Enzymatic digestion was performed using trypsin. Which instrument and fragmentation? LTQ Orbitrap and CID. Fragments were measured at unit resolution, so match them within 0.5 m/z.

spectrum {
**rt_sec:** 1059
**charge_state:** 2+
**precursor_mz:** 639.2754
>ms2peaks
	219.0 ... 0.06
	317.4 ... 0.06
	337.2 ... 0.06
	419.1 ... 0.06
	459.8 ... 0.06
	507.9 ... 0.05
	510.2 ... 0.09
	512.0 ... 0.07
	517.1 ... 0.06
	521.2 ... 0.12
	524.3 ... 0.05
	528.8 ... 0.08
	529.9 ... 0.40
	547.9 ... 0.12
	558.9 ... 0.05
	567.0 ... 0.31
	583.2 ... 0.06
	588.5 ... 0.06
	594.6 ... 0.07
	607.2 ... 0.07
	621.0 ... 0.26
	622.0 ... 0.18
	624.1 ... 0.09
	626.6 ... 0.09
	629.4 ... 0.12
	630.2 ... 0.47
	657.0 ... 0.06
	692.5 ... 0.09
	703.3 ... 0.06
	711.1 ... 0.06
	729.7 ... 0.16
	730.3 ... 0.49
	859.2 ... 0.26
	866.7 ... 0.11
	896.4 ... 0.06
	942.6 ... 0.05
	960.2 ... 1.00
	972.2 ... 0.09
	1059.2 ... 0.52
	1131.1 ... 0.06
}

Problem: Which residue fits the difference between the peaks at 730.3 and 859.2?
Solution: The spacing of 128.9 matches glutamate (E), whose residue mass is 129.0.

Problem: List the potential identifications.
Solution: SMVTEYGM[Oxidation]SEK, almost certain

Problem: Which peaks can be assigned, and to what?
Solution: [(219.0, "b2"), (419.1, "b4"), (510.2, "y4"), (521.2, "y9-H2O^2"), (529.9, "y9^2"), (567.0, "y5"), (630.2, "precursor-H2O^2"), (711.1, "b6"), (730.3, "y6"), (859.2, "y7"), (960.2, "y8"), (1059.2, "y9"), (1131.1, "b10")]